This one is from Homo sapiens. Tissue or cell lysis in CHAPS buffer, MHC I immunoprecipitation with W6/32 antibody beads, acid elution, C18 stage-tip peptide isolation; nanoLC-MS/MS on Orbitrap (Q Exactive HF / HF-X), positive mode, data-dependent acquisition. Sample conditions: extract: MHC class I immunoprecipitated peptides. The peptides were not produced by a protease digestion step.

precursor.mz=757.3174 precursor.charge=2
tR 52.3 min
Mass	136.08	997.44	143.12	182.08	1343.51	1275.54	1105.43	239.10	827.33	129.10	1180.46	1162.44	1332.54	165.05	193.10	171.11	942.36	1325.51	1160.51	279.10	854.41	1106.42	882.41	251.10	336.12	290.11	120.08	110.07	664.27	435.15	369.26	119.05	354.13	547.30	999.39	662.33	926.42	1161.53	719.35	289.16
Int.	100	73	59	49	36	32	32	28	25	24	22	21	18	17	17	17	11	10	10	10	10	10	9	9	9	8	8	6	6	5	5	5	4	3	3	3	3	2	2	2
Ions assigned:
182.08  y1
239.10  y2
354.13  y3
1180.46  y10
1343.51  y11
171.11  b2
547.30  b5
662.33  b6
719.35  b7
882.41  b8
997.44  b9
1160.51  b10
1275.54  b11
1332.54  b12
336.12  y3-H2O
1105.43  y9-H2O
1106.42  y9-NH3
1162.44  y10-H2O
1325.51  y11-H2O
143.12  a2
854.41  a8
251.10  YD-CO internal
279.10  YD internal
136.08  imm Y
Peptide: AVYGRDGYDYDGY (99%)
Molecular formula: C68H88N16O24 | Monoisotopic mass: 1512.6157 Da | Matched intensity: 80% | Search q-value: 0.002 | Protein match: Serine/arginine-rich splicing factor 1 (SRSF1, Q07955) | Measured neutral mass: 1512.620 Da | Order not shown by the fragments: A1-V2, G4-R5